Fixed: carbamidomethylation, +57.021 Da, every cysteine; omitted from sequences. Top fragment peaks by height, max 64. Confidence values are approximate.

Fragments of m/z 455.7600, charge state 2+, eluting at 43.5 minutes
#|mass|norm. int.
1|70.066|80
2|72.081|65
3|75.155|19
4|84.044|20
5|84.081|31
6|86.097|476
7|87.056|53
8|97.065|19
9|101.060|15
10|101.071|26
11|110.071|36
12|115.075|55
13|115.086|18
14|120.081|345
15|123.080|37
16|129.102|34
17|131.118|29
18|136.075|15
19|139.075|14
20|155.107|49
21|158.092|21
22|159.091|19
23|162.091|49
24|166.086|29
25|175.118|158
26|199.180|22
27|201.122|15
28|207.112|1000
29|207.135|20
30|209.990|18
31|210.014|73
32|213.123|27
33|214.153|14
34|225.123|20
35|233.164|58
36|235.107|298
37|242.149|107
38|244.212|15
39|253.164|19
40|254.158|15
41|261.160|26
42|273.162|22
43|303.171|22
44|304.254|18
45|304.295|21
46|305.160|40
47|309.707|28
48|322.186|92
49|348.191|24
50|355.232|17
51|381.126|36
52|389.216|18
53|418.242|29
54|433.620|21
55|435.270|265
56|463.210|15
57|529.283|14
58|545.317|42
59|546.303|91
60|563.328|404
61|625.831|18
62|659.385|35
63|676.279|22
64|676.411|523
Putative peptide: SFLQLFR 98%
Modifications: none | Formula: C44H67N11O10 | Calculated mass: 909.5072 Da | Intensity explained: 78% | Bond coverage: 5 of 6 | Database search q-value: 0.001 | Source protein: Sec7 domain-containing protein (TGGT1_228660, S7UXX0) | Precursor neutral mass: 909.505 Da
Annotation:
* 175.118 = y1
* 322.186 = y2
* 435.270 = y3
* 563.328 = y4
* 676.411 = y5
* 235.107 = b2
* 348.191 = b3
* 158.092 = y1-NH3
* 305.160 = y2-NH3
* 418.242 = y3-NH3
* 545.317 = y4-H2O
* 546.303 = y4-NH3
* 659.385 = y5-NH3
* 207.112 = a2
* 214.153 = int(LQ-CO)
* 233.164 = int(FL-CO)
* 242.149 = int(LQ)
* 261.160 = int(FL)
* 355.232 = int(LQL)
* 389.216 = int(FLQ)
* 84.044 = Q-NH3 immonium
* 86.097 = L/I immonium
* 101.071 = Q immonium
* 120.081 = F immonium

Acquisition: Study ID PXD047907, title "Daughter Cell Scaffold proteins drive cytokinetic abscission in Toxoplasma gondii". organism=Toxoplasma gondii GT1. Conditions of this sample: material: tachyzoites. Proteolysis was carried out with trypsin. What were the spectra measured on? Q Exactive.